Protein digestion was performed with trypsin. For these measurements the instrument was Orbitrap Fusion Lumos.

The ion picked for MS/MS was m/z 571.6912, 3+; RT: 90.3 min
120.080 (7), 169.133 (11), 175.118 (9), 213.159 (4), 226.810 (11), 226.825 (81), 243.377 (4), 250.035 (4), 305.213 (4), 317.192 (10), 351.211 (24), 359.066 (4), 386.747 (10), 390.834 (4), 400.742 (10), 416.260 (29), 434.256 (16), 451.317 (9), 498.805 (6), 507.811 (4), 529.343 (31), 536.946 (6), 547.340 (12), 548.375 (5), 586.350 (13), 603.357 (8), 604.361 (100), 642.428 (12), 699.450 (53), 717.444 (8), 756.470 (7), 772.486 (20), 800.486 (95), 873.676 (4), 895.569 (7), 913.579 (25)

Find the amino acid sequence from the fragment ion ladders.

The precursor ion at m/z 571.6912 carries charge 3+, so its neutral mass is 1712.052 Da.

Series: y; read from: C-terminus; start: water plus a proton (19.018):
y1 175.118: +156.100 = R
y3 317.192: +142.074 = possibly A + A
y4 416.260: +99.068 = V
y5 529.343: +113.083 = L/I
y6 642.428: +113.085 = L/I
y7 699.450: +57.022 = G
Whole peptide (MH+) minus the last y ion: 1013.61 = an unresolved gap

b ions in order from the N-terminus, measured from a proton (1.007):
b1 434.256: +433.249 = E with the terminal +304.21
b2 547.340: +113.084 = L/I
b3 604.361: +57.021 = G
b5 800.486: +196.125 = possibly P + V

Joining the ladders at b 800.486 and y 699.450: 214.13 = possibly L/I + T

Putting the steps together: (tmtpro)-ELG[196.125 Da][214.13 Da]GLLV[142.074 Da]R. This is not a full sequence. L stands for leucine or isoleucine, which have the same mass.

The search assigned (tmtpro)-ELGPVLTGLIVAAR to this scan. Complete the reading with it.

Gap 196.125 -> PV (196.121)
Gap 214.13 -> LT (214.132)
Gap 142.074 -> AA (142.074)
The whole peptide comes to 1712.052 Da, against 1712.052 measured.

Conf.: 0.99
Fragment ions: y1+ 175.118, y3+ 317.192, y4+ 416.260, y5+ 529.343, y6+ 642.428, y7+ 699.450, b1+ 434.256, b2+ 547.340, b3+ 604.361, b5+ 800.486, b3-H2O+ 586.350, a5+ 772.486, int(VL) 213.159, tag ion 305.213